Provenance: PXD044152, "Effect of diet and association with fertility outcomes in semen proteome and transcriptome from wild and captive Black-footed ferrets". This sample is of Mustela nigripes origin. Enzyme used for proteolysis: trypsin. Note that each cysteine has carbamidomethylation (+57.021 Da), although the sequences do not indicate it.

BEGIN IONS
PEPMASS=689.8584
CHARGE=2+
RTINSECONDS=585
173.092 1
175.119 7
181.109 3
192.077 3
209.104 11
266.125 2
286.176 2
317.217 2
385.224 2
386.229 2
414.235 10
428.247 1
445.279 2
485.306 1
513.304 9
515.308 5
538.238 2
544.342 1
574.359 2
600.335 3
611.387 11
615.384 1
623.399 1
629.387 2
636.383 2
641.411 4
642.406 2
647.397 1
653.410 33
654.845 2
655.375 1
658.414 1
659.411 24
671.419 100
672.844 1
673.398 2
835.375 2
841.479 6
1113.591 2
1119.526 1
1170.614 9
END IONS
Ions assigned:
y3 +GLK: 317.217
y4 +Q: 445.279
y5 +V: 544.342
y6 +A: 615.384
y8 +PE: 841.479
y11 +GSQ: 1113.591
y12 +G: 1170.614
b2 +AH: 209.104
b3 +G: 266.125
b6 +GSQ: 538.238
b9 +PEA: 835.375
b12 +VQG: 1119.526
y4-NH3: 428.247
a2: 181.109
Proposed sequence: AHGGSQPEAVQGLK
Conf.: near certain
Elemental formula: C58H95N19O20
Mass error: +1.6 ppm
Explained intensity: 16%
Observed mass: 1377.702 Da